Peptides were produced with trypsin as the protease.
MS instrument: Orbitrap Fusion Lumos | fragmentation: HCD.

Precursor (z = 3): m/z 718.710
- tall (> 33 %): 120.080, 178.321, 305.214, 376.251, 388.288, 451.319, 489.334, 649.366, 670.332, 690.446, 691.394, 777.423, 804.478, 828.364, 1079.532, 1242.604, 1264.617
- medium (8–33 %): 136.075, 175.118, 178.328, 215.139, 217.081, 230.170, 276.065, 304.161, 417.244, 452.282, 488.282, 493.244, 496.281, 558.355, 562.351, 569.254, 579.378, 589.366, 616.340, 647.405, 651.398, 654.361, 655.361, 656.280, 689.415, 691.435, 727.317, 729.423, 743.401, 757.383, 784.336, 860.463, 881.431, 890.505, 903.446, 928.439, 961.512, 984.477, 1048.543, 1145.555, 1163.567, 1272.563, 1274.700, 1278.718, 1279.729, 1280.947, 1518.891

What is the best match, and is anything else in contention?
* [TMTpro]-ALC[Carbamidomethyl]QITDSTMLQAIER (confidence 99%)

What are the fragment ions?
m/z 175.118: y1
m/z 304.161: y2
m/z 305.214: tag ion
m/z 376.251: b1
m/z 417.244: y3
m/z 488.282: y4
m/z 489.334: b2
m/z 616.340: y5
m/z 649.366: b3
m/z 729.423: y6
m/z 777.423: b4
m/z 860.463: y7
m/z 881.431: y15-NH3 2+
m/z 890.505: b5
m/z 961.512: y8
m/z 1048.543: y9
m/z 1145.555: y10-H2O
m/z 1163.567: y10
m/z 1264.617: y11

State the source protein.
Coatomer subunit gamma-1 (COPG1, Q9Y678), residues 127 to 142.

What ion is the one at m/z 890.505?
m/z 890.505 is assigned as b5, that is, the first 5 residues (ALCQI), charge 1+.

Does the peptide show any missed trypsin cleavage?
Missed cleavages: none.

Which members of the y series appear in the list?
y1, y2, y3, y4, y5, y6, y7, y8, y9, y10 and y11.